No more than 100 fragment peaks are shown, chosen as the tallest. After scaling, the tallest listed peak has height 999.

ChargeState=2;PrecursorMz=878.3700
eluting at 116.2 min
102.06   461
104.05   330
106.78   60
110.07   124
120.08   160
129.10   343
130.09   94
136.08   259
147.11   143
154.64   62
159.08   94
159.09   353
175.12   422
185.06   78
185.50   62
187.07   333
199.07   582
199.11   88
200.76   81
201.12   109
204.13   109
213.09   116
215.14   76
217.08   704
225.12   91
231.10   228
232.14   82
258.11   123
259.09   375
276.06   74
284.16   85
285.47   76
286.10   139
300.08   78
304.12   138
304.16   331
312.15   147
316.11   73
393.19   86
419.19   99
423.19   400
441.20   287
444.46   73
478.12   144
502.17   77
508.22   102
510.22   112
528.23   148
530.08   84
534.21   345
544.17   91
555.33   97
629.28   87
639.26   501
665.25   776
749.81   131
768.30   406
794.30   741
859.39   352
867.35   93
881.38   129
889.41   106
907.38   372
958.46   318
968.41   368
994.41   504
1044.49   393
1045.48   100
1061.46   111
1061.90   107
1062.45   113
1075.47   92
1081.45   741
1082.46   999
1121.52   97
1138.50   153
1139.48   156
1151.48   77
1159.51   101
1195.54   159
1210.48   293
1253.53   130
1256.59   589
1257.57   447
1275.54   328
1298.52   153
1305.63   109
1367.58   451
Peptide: Q(deam)LSESESSLEMDDER, probability 0.70 / QLSESESSLEMDDER picked at isotope +1, probability 0.30
The 1 Da shift has two readings: isotope or deamidation.
Protein match: Coiled-coil domain-containing protein 6 (CCDC6, Q16204) | Protein positions: 321-335 | Organism: Homo sapiens | Measured neutral mass: 1754.725 Da
Assignments under the best match: 102.06 a1, 104.05 immonium M, 175.12 y1, 215.14 a2, 225.12 b2-H2O, 286.10 internal SES-H2O, 304.12 internal SES, 304.16 y2, 312.15 b3-H2O, 419.19 y3, 441.20 b4-H2O, 528.23 b5-H2O, 534.21 y4, 665.25 y5, 794.30 y6, 907.38 y7, 994.41 y8, 1081.45 y9, 1082.46 y9 isotope, 1210.48 y10

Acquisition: Sampled organism(s): Homo sapiens. Recorded for this sample: strain: MCF7; material: cell line. Enzymatic digestion was performed using trypsin. The technique used to fragment the peptides was HCD.